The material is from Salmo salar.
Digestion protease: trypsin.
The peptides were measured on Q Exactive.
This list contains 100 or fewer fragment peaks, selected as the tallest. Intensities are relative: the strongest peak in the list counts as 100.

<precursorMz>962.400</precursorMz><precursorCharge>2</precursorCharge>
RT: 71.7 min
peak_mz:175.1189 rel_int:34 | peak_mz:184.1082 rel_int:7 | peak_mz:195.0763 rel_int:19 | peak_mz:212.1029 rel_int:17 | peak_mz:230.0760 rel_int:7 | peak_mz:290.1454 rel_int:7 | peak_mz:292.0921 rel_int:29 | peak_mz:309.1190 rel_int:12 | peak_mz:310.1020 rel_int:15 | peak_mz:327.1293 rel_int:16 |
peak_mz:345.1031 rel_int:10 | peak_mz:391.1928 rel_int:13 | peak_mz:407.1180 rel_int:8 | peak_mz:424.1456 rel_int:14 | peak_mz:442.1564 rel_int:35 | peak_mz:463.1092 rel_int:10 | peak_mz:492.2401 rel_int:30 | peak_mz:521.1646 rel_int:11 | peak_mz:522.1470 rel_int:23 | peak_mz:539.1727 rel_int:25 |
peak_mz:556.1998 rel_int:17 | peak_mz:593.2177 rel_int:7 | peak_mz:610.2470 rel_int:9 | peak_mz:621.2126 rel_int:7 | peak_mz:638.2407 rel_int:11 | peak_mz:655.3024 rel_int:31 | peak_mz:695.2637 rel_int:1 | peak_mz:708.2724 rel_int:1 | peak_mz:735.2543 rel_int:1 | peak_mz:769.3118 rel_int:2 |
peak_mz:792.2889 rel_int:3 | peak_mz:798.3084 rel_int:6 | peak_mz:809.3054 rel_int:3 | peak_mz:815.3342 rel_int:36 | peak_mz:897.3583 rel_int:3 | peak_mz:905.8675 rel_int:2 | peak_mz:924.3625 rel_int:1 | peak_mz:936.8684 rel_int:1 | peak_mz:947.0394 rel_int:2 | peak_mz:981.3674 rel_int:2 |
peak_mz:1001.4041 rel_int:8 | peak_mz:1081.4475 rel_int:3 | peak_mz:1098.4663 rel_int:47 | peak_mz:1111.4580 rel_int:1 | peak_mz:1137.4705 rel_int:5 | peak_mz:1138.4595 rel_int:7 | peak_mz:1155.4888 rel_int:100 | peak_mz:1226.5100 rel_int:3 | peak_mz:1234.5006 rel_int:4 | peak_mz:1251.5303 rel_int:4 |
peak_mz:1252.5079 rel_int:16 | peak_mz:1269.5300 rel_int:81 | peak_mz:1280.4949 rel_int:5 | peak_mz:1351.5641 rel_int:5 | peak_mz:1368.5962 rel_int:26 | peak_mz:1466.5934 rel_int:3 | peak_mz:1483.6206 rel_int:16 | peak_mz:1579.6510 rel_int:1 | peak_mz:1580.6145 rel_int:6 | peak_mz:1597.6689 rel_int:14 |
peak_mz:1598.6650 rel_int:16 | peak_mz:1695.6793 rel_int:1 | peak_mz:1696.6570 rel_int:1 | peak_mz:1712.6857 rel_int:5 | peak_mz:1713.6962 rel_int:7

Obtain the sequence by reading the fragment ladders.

Precursor: m/z 962.400; charge: 2+; neutral mass: 1922.785 Da.

Start at 19.018 (water plus a proton) and follow the y series from the C-terminus:
y1 175.1189: +156.1011 = R
y2 290.1454: +115.0265 = D
y3 391.1928: +101.0474 = T
y4 492.2401: +101.0473 = T
y5 655.3024: +163.0623 = Y
y6 815.3342: +160.0318 = C(+57.02)
y7 1001.4041: +186.0699 = W
y8 1098.4663: +97.0622 = P
y9 1155.4888: +57.0225 = G
y10 1269.5300: +114.0412 = N
y11 1368.5962: +99.0662 = V
y12 1483.6206: +115.0244 = D
y13 1597.6689: +114.0483 = N
y14 1712.6857: +115.0168 = D
Difference between MH+ and the last y ion: 211.11 = a gap that could be N + P

b ladder from the N-terminus, baseline proton = 1.007:
b2 212.1029: +211.0956 = a gap that could be N + P
b3 327.1293: +115.0264 = D
b5 556.1998: +229.0705 = a gap that could be D + N
b7 769.3118: +213.1120 = a gap that could be G + R, or N + V

The steps fix [211.0956 Da]DNDVNGPWC[Carbamidomethyl]YTTDR, where a mass stands for residues that they leave open.

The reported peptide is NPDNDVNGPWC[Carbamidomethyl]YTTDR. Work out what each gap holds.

NP weighs 211.096, for the gap of 211.0956.
Whole peptide: calculated 1922.785 Da, measured 1922.785.

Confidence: 99%
Marked peaks:
175.1189 → y1
184.1082 → a2
195.0763 → b2-NH3
212.1029 → b2
230.0760 → internal-DN
290.1454 → y2
309.1190 → b3-H2O
310.1020 → b3-NH3
327.1293 → b3
345.1031 → internal-DND
391.1928 → y3
424.1456 → b4-NH3
442.1564 → internal-PDND
492.2401 → y4
539.1727 → b5-NH3
556.1998 → b5
638.2407 → b6-NH3
655.3024 → y5
769.3118 → b7
798.3084 → y6-NH3
809.3054 → b8-NH3
815.3342 → y6
1001.4041 → y7
1081.4475 → y8-NH3
1098.4663 → y8
1137.4705 → y9-H2O
1138.4595 → y9-NH3
1155.4888 → y9
1251.5303 → y10-H2O
1252.5079 → y10-NH3
1269.5300 → y10
1351.5641 → y11-NH3
1368.5962 → y11
1466.5934 → y12-NH3
1483.6206 → y12
1579.6510 → y13-H2O
1597.6689 → y13
1598.6650 → y13 M+1
1695.6793 → y14-NH3
1712.6857 → y14
1713.6962 → y14 M+1